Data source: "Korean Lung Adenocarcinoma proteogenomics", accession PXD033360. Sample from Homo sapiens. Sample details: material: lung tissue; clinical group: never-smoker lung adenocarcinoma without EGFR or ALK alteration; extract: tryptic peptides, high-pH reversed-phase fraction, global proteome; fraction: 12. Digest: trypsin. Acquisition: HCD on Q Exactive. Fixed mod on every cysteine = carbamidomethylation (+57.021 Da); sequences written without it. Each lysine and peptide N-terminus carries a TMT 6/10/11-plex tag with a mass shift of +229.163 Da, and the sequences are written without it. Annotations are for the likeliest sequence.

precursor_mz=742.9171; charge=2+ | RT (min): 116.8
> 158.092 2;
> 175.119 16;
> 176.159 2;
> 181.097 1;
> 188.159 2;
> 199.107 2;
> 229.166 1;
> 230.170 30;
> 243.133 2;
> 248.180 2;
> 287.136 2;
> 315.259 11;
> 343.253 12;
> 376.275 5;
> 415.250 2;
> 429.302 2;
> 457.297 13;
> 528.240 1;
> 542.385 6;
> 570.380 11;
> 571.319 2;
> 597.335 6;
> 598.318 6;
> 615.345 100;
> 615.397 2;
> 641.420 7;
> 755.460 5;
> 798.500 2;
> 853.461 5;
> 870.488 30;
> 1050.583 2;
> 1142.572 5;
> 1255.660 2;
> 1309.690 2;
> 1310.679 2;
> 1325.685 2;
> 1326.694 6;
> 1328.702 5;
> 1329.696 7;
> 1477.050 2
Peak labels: 158.092 y1-NH3+, 175.119 y1+, 181.097 internal PT-H2O, 199.107 internal PT, 230.170 whole tag, 243.133 internal IE, 287.136 y2-NH3+, 315.259 a1+, 343.253 b1+, 429.302 a2+, 457.297 b2+, 542.385 a3+, 570.380 b3+, 597.335 y5-H2O+, 598.318 y5-NH3+, 615.345 y5+, 641.420 b4+, 755.460 b5+, 853.461 b6-NH3+, 870.488 b6+, 1050.583 b8-H2O+, 1142.572 y10+
Interpretation: LNLANDPTIER [secure]
Modified residues: only the fixed ones | Molecular formula: C61[13C]4H110N17[15N]O21 | Calculated mass: 1483.8197 Da | Mass error: -0.1 ppm | Bond coverage: 7 of 10 | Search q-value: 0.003 | Precursor neutral mass: 1483.820 Da | Order not shown by the fragments: P7-E10